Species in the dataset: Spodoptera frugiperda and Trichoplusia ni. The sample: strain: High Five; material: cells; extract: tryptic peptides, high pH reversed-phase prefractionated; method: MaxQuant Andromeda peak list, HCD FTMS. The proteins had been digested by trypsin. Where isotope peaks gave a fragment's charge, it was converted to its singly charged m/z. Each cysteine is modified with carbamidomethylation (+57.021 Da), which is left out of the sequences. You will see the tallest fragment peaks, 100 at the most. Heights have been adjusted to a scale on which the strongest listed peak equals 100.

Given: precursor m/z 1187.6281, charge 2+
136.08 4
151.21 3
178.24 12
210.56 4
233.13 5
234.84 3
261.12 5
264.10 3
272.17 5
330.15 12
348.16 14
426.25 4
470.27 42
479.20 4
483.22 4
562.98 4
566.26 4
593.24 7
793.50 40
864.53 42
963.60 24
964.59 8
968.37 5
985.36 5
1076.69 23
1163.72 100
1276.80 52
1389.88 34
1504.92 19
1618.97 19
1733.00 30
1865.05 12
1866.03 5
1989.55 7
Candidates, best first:
1. YPSYMNNDLISLVAPLIPTPR, 98%
Elemental formula: C109H172N26O31S; Calculated mass: 2373.2403 Da; Bond coverage: 14 of 20; Neutral mass: 2373.242 Da
Annotation:
- 272.17: y2
- 470.27: y4
- 793.50: y7
- 864.53: y8
- 963.60: y9
- 1076.69: y10
- 1163.72: y11
- 1276.80: y12
- 1389.88: y13
- 1504.92: y14
- 1618.97: y15
- 1733.00: y16
- 261.12: b2
- 348.16: b3
- 985.36: b8
- 330.15: b3-H2O
- 233.13: a2
- 479.20: int. PSYM
- 593.24: int. PSYMN
- 136.08: immonium Y